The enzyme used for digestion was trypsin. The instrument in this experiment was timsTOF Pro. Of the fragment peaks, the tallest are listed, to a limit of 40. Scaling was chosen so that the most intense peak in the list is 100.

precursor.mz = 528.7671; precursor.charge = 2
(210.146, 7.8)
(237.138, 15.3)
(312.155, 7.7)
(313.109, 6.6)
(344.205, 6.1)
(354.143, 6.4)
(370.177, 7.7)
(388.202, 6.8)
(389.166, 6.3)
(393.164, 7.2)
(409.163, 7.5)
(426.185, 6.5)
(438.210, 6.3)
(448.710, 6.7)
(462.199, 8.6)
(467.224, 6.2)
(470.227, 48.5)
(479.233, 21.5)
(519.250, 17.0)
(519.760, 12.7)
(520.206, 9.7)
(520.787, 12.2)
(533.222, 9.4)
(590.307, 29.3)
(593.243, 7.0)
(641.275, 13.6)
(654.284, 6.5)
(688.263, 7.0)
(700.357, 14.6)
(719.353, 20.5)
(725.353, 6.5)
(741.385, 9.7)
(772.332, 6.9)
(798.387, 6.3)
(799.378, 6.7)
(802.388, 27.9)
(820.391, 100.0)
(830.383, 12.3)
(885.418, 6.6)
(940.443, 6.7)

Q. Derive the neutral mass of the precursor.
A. From (m/z − 1.00728) × 2 we get 1055.520 Da.

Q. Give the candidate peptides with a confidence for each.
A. VHTEWTQR 98%

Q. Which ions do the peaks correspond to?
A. 237.138 b2, 467.224 b4, 470.227 y7-H2O++, 479.233 y7++, 519.760 p-H2O++, 590.307 y4, 719.353 y5, 802.388 y6-H2O, 820.391 y6, 940.443 y7-NH3

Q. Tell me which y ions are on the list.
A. y4, y5, y6 and y7.

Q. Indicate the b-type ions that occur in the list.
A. b2 and b4.